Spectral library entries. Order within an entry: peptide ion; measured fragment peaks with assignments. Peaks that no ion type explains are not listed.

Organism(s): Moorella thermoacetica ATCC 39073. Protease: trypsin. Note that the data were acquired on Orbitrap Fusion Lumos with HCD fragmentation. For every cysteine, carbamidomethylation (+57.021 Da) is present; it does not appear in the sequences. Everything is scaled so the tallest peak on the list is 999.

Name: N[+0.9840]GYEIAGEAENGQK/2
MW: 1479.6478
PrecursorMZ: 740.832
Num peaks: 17
129.102 123 y1-H2O
136.076 757 imm(Y)
147.113 129 y1
293.113 208 int YE
308.124 160 a3
332.194 145 y3
336.120 206 b3
437.167 154 a4
446.234 213 y4
447.152 129 b4-H2O
465.161 367 b4
575.282 124 y5
646.313 228 y6
832.380 734 y8
903.417 999 y9
1016.501 448 y10
1145.536 114 y11
Conf.: almost certain